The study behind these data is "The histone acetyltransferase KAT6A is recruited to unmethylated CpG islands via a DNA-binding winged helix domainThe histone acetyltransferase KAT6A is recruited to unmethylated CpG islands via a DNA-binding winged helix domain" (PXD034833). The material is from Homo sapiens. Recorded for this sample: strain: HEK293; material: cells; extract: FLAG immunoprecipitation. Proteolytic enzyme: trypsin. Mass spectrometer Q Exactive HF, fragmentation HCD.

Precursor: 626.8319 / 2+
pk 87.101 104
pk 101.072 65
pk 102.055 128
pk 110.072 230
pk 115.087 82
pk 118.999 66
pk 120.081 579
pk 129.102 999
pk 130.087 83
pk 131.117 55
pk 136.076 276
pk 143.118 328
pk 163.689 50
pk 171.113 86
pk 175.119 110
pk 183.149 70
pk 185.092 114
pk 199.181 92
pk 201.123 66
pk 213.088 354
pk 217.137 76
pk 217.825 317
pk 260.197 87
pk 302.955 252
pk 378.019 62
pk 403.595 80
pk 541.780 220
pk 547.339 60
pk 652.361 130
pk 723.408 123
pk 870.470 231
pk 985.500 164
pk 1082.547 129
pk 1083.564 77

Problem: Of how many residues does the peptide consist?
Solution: It contains 12 residues.

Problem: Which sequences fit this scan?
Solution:
* GLPDFASFSAKL (0.99)

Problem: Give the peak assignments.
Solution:
120.08 → imm. F
143.12 → a2
171.11 → b2
260.20 → y2
541.78 → y10++
652.36 → y6
723.41 → y7
870.47 → y8
985.50 → y9
1082.55 → y10

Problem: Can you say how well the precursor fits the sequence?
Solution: Since the calculated m/z is 626.8322, the error works out to -0.6 ppm.